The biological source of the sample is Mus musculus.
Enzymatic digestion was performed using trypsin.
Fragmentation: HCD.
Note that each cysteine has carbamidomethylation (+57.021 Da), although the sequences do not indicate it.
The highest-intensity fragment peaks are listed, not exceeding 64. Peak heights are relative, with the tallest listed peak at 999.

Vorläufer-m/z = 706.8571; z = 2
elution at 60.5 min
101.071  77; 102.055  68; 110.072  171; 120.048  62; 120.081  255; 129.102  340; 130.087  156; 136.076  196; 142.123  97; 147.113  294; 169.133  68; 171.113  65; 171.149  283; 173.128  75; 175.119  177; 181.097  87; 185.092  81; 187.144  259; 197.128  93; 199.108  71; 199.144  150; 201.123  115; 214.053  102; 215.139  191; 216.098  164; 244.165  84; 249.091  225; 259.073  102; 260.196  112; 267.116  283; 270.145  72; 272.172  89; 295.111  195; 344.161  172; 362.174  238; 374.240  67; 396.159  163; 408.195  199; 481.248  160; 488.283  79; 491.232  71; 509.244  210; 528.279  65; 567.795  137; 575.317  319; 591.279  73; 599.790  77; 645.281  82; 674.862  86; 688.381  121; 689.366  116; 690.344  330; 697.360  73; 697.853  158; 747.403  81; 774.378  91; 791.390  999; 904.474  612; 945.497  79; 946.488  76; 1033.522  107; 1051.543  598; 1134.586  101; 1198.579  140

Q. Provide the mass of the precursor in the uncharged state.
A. It is 1411.700 Da, since (m/z − 1.00728) × 2 gives that value.

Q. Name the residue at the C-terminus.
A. Lysine, symbol K.

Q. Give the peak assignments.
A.
- 147.113: y1
- 260.196: y2
- 374.240: y3
- 488.283: y4
- 575.317: y5
- 690.344: y6
- 791.390: y7
- 904.474: y8
- 1051.543: y9
- 1198.579: y10
- 599.790: y10^2+
- 215.139: b2
- 362.174: b3
- 509.244: b4
- 129.102: y1-H2O
- 130.087: y1-NH3
- 1033.522: y9-H2O
- 1134.586: y10-CH4SO
- 567.795: y10-CH4SO^2+
- 591.279: y10-NH3^2+
- 197.128: b2-H2O
- 344.161: b3-H2O
- 491.232: b4-H2O
- 187.144: a2
- 481.248: a4
- 674.862: p-CH4SO^2+
- 697.853: p-H2O^2+
- 249.091: TM[+15.9949] internal
- 267.116: M[+15.9949]F-CO internal
- 295.111: M[+15.9949]F internal
- 396.159: TM[+15.9949]F internal
- 408.195: M[+15.9949]FL internal
- 120.081: immonium F

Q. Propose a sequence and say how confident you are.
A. {"LTM[+15.9949]FLTDSNNIK": "secure, 99%"}

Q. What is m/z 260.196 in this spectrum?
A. What appears at m/z 260.196 is y2, namely the last 2 residues (IK), charge 1+.

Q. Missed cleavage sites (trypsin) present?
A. No, none.

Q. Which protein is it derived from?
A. Lysine--tRNA ligase (Kars1, Q99MN1), residues 552 to 563.